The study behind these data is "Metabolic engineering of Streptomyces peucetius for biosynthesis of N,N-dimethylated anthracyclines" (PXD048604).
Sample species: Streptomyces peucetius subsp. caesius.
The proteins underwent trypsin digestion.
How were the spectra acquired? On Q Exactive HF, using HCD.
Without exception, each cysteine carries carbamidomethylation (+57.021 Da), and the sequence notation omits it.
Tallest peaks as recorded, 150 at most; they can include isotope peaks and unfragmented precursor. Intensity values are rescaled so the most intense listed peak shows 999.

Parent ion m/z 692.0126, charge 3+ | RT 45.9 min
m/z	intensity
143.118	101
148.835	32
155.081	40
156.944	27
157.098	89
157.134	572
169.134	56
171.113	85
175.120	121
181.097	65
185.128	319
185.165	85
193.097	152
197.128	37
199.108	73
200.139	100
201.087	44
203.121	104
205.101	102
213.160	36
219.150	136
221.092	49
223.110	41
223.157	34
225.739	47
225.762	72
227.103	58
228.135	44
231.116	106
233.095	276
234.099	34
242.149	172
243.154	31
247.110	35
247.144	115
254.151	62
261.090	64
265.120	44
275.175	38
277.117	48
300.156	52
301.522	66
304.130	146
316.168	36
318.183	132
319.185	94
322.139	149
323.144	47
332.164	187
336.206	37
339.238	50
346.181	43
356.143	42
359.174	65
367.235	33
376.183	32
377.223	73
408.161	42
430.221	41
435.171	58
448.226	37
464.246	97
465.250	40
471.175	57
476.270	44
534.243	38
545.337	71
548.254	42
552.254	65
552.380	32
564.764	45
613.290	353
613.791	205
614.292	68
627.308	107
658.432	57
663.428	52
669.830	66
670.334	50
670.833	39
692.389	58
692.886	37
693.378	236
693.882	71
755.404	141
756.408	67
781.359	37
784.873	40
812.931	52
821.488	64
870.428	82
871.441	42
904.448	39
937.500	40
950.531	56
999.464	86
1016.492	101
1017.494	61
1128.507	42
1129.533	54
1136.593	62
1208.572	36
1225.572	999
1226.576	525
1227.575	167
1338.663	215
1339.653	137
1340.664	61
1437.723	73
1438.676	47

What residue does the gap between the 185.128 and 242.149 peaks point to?
Here the gap is 57.021, a match for glycine (G) with its residue mass of 57.021.

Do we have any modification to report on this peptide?
No modifications to list.

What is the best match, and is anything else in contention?
ALGYTMVLPEEDKYSTTR (prob. 99%)

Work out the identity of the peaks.
175.120 = y1, 464.246 = y4, 627.308 = y5, 755.404 = y6, 870.428 = y7, 999.464 = y8, 1128.507 = y9, 564.764 = y9 2+, 1225.572 = y10, 613.290 = y10 2+, 1338.663 = y11, 669.830 = y11 2+, 1437.723 = y12, 784.873 = y13 2+, 185.128 = b2, 242.149 = b3, 157.134 = a2, 143.118 = int LG-CO, 171.113 = int LG, 185.165 = int VL-CO, 193.097 = int GY-CO, 199.108 = int PE-CO, 203.121 = int MV-CO, 205.101 = int TM-CO, 213.160 = int VL, 221.092 = int GY, 227.103 = int PE, 231.116 = int MV, 233.095 = int TM, 265.120 = int YT, 304.130 = int GYT-H2O, 322.139 = int GYT, 332.164 = int TMV, 356.143 = int PEE, 471.175 = int PEED, 234.099 = int TM isotope, 243.154 = b3 isotope, 323.144 = int GYT isotope, 465.250 = y4 isotope, 613.791 = y10 2+ isotope, 614.292 = y10 2+ 2nd isotope, 670.334 = y11 2+ isotope, 670.833 = y11 2+ 2nd isotope, 756.408 = y6 isotope, 1226.576 = y10 isotope, 1227.575 = y10 2nd isotope

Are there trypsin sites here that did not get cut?
1 (after K13).